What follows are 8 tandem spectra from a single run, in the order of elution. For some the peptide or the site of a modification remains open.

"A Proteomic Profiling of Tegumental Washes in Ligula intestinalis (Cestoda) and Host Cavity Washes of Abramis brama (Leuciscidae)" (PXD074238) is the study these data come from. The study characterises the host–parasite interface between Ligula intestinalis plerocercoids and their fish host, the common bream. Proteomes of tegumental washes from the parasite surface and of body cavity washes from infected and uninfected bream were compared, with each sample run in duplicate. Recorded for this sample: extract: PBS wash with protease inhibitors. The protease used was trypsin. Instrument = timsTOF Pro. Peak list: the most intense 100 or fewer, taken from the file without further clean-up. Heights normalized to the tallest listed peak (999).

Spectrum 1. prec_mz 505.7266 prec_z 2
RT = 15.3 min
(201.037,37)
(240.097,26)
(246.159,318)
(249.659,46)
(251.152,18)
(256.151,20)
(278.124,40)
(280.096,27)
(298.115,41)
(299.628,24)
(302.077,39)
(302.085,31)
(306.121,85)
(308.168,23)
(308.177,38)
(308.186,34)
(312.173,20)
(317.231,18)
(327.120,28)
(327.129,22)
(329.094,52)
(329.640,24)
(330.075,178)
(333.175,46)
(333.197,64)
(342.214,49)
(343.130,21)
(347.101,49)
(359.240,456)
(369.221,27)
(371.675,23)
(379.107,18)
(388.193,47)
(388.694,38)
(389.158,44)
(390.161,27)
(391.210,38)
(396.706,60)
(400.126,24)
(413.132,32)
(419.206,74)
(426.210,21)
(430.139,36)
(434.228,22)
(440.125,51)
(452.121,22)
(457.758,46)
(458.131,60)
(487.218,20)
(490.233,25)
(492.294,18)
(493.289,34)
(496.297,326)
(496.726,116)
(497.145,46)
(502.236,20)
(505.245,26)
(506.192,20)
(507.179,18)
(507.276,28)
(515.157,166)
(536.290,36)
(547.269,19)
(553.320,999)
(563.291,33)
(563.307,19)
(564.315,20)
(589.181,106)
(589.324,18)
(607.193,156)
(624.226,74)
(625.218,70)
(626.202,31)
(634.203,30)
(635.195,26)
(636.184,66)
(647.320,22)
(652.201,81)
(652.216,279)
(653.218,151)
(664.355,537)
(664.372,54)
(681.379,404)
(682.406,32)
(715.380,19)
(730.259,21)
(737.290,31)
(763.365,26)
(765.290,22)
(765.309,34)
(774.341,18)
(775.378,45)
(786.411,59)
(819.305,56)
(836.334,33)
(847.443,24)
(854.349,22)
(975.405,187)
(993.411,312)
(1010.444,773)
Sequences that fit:
  C(+39.99)GEQGHIAR, 90%
Annotated peaks: 246.16: y2, 251.15: HI internal, 302.08: a3, 330.08: b3, 342.21: y3-17, 359.24: y3, 396.71: y7-18^2, 430.14: a4, 434.23: y8^2, 440.13: b4-18, 458.13: b4, 496.30: y4, 496.73: precursor-18^2, 497.15: b5-18, 515.16: b5, 536.29: y5-17, 553.32: y5, 634.20: b6-18, 635.20: b6-17, 652.22: b6, 653.22: b6+i, 664.36: y6-17, 681.38: y6, 765.29: b7, 819.31: b8-17, 836.33: b8, 1010.44: precursor

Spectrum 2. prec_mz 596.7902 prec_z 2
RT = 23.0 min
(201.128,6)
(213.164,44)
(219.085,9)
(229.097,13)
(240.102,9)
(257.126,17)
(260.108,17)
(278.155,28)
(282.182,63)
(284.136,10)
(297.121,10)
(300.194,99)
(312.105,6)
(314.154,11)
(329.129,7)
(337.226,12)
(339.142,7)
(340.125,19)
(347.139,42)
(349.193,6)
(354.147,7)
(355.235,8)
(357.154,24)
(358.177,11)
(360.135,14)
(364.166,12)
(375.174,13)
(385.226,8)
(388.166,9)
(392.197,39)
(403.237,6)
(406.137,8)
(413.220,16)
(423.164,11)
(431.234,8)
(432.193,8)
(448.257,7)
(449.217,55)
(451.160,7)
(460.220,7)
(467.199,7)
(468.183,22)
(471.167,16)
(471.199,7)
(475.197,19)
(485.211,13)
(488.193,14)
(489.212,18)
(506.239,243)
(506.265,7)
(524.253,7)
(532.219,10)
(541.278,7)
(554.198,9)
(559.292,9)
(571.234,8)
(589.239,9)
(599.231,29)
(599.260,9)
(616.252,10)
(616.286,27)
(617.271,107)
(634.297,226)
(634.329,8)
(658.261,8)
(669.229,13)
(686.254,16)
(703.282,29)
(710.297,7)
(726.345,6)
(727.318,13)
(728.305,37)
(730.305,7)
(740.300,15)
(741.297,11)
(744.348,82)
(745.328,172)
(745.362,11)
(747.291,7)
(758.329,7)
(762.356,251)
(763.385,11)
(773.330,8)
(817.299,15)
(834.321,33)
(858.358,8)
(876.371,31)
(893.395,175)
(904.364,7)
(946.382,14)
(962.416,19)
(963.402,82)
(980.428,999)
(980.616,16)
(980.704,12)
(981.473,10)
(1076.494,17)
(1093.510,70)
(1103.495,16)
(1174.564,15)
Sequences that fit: none found

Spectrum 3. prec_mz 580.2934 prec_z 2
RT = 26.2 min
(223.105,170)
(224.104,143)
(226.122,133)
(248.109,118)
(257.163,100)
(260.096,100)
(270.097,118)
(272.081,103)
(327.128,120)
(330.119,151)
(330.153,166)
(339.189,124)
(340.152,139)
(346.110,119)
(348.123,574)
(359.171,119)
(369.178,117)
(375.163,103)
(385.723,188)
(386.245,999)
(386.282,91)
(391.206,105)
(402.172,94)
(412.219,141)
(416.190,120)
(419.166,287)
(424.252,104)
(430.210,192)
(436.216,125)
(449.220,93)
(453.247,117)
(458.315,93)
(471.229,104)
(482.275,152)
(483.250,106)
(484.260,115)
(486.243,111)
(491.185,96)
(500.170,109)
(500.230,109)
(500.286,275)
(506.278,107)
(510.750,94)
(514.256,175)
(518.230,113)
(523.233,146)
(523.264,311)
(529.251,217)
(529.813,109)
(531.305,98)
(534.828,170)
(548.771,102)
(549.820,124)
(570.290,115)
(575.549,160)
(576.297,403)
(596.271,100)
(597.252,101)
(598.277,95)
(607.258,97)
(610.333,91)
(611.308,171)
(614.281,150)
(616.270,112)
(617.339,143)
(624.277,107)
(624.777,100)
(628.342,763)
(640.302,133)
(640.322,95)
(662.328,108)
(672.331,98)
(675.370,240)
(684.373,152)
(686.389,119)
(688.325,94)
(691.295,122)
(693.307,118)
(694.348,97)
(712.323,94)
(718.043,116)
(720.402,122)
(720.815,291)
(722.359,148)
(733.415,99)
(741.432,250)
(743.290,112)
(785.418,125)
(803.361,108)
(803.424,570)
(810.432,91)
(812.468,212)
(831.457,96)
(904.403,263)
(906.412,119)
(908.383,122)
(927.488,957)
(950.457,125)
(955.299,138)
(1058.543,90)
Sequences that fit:
  (+27.99)-TM(+15.99)AALQNPAAK, 85%
Annotated peaks: 330.12: b3-18, 348.12: b3, 386.25: y4, 419.17: b4, 453.25: LQNP internal, 483.25: y5-17, 500.29: y5, 611.31: y6-17, 628.34: y6, 741.43: y7, 812.47: y8

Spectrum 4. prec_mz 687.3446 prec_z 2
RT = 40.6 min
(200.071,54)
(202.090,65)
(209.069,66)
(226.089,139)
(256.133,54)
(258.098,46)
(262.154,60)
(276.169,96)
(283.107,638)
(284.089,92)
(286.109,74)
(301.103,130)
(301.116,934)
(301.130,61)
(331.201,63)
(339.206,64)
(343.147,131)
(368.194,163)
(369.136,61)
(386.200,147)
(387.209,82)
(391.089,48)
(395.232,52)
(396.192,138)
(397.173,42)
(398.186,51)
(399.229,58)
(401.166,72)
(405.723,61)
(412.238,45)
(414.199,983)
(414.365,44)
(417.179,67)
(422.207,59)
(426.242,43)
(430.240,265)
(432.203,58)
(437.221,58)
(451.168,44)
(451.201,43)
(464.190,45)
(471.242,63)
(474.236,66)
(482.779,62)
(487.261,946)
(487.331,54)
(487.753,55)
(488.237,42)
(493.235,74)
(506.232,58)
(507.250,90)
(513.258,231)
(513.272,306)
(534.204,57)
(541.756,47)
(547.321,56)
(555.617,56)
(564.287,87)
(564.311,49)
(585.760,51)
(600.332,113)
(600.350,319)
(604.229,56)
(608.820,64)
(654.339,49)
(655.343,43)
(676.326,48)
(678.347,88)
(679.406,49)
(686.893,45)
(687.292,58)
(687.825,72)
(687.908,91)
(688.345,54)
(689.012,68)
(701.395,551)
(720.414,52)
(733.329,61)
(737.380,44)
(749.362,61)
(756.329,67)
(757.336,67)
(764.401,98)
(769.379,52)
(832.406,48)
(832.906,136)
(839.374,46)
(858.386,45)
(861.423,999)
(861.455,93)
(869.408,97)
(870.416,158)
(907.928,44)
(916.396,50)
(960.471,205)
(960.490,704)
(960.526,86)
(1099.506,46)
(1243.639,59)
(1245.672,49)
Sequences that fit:
  (+27.99)-NTGIVC(+57.02)TLGPASR, 75%
  NT(+27.99)GIVC(+57.02)TLGPASR, 5%
The peaks do not settle the modification site.
Annotated peaks, taking the likeliest candidate: 262.15: y2, 283.11: b3-18, 284.09: b3-17, 301.12: b3, 339.21: LGPA internal, 396.19: b4-18, 397.17: b4-17, 412.24: y4-18, 414.20: b4, 422.21: y8-18^2, 430.24: y4, 474.24: IVC(+57.02)T internal, 487.26: y5, 513.27: b5, 600.35: y6, 678.35: precursor-18^2, 701.40: y7, 756.33: b7-18, 861.42: y8, 869.41: b8-18, 870.42: b8-17, 960.49: y9

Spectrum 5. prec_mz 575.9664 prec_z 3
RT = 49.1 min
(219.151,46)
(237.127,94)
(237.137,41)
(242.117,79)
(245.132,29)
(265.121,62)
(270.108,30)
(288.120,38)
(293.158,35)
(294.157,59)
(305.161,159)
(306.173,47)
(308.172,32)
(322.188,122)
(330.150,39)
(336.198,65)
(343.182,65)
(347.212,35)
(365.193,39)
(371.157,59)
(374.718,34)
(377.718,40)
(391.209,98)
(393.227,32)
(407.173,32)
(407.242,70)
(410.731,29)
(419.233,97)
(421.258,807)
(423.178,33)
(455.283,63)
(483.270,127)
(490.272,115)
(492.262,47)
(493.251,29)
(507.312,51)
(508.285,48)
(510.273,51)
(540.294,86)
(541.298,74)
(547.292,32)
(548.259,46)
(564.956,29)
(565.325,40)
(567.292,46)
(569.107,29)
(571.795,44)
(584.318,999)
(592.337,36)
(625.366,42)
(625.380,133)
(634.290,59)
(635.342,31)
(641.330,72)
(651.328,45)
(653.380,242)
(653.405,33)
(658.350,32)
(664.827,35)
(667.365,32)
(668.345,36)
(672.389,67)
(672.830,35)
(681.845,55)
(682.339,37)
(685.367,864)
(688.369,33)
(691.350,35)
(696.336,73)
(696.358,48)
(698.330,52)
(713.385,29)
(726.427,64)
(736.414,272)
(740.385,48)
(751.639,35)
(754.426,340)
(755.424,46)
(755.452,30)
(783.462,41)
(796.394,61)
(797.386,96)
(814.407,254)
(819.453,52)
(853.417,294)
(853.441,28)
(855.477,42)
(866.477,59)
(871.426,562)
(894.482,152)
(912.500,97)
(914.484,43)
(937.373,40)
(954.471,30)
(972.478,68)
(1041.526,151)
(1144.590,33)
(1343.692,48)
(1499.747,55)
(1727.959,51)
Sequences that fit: unassigned

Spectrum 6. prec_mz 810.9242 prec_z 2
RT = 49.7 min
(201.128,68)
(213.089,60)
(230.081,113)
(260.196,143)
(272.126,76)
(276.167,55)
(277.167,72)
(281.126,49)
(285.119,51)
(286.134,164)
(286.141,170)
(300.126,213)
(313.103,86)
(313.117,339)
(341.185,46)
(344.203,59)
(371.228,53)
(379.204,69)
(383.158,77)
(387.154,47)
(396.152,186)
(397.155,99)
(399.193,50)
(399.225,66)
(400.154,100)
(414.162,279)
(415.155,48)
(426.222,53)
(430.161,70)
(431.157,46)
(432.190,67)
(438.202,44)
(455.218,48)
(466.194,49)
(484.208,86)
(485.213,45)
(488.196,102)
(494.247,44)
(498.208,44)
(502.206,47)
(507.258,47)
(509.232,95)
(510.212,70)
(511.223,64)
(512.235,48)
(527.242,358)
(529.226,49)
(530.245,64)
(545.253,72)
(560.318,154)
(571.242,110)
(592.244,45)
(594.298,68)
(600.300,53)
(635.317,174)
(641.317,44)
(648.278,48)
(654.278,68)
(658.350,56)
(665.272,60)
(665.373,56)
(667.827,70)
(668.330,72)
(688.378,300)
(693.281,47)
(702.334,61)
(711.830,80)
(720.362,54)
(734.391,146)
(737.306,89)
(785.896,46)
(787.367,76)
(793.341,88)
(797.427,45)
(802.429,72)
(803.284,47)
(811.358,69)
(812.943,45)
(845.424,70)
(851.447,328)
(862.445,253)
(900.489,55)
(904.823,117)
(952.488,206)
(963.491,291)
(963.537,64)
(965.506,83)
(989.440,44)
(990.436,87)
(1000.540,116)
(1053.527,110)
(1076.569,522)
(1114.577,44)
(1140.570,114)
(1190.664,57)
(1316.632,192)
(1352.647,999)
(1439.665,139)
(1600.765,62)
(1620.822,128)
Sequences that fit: unidentified

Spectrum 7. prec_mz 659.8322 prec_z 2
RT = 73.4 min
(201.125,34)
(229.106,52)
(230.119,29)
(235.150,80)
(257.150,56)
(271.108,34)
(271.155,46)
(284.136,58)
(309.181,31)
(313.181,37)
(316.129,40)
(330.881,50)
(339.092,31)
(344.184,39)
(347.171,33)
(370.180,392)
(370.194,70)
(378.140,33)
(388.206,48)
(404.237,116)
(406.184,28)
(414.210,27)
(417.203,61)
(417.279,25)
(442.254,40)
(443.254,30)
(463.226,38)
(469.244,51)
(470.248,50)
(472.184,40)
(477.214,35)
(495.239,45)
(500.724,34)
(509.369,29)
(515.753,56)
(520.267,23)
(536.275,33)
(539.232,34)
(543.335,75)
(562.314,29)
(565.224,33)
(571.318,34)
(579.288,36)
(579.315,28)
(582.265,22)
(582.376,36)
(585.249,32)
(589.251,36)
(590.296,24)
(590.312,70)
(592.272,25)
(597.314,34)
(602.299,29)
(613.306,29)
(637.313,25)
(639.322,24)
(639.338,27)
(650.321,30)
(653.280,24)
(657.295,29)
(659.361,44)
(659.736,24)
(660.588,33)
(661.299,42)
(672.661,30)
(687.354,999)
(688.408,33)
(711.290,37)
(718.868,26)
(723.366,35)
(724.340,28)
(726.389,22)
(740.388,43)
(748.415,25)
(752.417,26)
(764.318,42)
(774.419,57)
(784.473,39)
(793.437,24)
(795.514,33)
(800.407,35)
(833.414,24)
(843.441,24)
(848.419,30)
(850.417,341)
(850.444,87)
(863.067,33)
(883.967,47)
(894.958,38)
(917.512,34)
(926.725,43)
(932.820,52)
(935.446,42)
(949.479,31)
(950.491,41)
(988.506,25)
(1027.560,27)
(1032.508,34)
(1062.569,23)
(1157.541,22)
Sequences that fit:
  C(+39.99)LIVYPWTQR, 50%
Annotated peaks: 344.18: y5^2, 370.18: b3, 417.20: y6-17^2, 469.24: b4, 579.32: y9-18^2, 590.31: y4, 687.35: y5, 850.42: y6, 949.48: y7, 1062.57: y8

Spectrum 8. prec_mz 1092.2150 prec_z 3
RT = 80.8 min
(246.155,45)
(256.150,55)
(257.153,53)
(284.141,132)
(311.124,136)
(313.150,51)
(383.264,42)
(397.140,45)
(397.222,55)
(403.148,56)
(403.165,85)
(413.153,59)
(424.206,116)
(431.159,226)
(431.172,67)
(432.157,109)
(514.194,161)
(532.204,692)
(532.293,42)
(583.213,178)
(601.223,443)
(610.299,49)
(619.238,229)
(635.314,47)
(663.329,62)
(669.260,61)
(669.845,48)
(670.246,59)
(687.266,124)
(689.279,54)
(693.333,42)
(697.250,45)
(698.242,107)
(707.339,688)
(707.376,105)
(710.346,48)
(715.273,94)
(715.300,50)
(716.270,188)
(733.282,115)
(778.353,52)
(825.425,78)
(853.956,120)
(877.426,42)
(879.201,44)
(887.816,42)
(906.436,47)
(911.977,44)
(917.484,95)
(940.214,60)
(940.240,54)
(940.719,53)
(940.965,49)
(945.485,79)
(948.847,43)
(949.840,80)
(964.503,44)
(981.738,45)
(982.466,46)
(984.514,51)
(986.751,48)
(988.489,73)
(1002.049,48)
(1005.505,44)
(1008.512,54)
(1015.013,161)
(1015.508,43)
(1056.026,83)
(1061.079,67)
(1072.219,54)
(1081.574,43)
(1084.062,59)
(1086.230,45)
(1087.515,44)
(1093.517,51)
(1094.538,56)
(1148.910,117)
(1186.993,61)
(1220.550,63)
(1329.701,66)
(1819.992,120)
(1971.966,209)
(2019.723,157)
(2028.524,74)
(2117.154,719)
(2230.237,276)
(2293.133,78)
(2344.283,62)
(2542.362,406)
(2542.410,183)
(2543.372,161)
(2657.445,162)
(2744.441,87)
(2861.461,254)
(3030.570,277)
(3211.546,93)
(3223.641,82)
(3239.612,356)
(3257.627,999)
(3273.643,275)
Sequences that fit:
  (+27.99)-ESWTSNPTNLPTVLQQIHLPIVDQSIC(+57.02)R, 85%
Annotated peaks: 313.15: NPT internal, 403.17: a3, 413.15: b3-18, 431.16: b3, 514.19: b4-18, 532.20: b4, 601.22: b5-18, 619.24: b5, 663.33: y5, 715.27: b6-18, 733.28: b6, 778.35: y6, 853.96: y14^2, 877.43: y7, 948.85: y25^3, 1002.05: y17-17^2, 1086.23: precursor-18^3, 1819.99: y15, 2117.15: y18, 2230.24: y19, 2344.28: y20, 2542.36: y22, 2543.37: y22+i, 3030.57: y26